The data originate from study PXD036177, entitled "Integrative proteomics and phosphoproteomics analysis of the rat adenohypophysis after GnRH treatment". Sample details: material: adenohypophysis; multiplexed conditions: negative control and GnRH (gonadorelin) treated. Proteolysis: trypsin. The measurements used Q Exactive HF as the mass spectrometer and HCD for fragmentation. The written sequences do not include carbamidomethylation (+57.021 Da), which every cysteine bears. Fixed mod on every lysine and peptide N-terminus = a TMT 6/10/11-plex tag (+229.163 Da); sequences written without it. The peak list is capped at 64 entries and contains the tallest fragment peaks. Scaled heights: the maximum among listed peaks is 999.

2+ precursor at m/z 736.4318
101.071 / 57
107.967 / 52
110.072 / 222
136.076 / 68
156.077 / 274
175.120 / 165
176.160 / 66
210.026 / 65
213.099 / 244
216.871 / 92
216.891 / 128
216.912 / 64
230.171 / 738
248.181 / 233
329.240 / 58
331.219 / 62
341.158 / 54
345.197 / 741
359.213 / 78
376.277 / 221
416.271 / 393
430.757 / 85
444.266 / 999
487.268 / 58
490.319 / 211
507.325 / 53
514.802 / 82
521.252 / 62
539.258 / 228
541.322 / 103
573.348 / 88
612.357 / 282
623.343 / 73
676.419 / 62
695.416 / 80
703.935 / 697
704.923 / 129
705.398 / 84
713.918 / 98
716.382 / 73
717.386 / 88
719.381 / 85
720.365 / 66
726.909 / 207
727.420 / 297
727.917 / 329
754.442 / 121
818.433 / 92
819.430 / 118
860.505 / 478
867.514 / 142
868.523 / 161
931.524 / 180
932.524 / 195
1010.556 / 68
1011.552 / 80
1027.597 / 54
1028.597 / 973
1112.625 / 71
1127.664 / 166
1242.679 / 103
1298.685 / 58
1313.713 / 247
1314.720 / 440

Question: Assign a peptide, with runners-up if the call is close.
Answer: DVPAPSSVNK, probability 0.99

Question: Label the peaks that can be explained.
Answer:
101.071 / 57 [none]
107.967 / 52 [none]
110.072 / 222 [none]
136.076 / 68 [none]
156.077 / 274 [none]
175.120 / 165 [none]
176.160 / 66 [none]
210.026 / 65 [none]
213.099 / 244 [none]
216.871 / 92 [none]
216.891 / 128 [none]
216.912 / 64 [none]
230.171 / 738 [intact tag]
248.181 / 233 [none]
329.240 / 58 [none]
331.219 / 62 [none]
341.158 / 54 [none]
345.197 / 741 [b1]
359.213 / 78 [none]
376.277 / 221 [y1]
416.271 / 393 [a2]
430.757 / 85 [y6^2]
444.266 / 999 [b2]
487.268 / 58 [none]
490.319 / 211 [y2]
507.325 / 53 [none]
514.802 / 82 [y8^2]
521.252 / 62 [none]
539.258 / 228 [none]
541.322 / 103 [b3]
573.348 / 88 [none]
612.357 / 282 [b4]
623.343 / 73 [none]
676.419 / 62 [y4]
695.416 / 80 [none]
703.935 / 697 [none]
704.923 / 129 [none]
705.398 / 84 [none]
713.918 / 98 [none]
716.382 / 73 [none]
717.386 / 88 [none]
719.381 / 85 [none]
720.365 / 66 [none]
726.909 / 207 [none]
727.420 / 297 [precursor-H2O^2]
727.917 / 329 [precursor-NH3^2]
754.442 / 121 [none]
818.433 / 92 [none]
819.430 / 118 [none]
860.505 / 478 [y6]
867.514 / 142 [none]
868.523 / 161 [none]
931.524 / 180 [none]
932.524 / 195 [none]
1010.556 / 68 [none]
1011.552 / 80 [none]
1027.597 / 54 [none]
1028.597 / 973 [y8]
1112.625 / 71 [none]
1127.664 / 166 [y9]
1242.679 / 103 [none]
1298.685 / 58 [none]
1313.713 / 247 [none]
1314.720 / 440 [none]

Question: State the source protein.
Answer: Vacuolar protein sorting 13 homolog A (Vps13a, A0A8I5ZVN0), residues 1340 to 1349; the same sequence is also encoded elsewhere (other genes: 1).

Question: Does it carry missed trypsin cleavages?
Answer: No site was missed.

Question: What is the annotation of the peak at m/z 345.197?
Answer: The peak at m/z 345.197 comes from b1, that is, the first residue (D), charge 1+.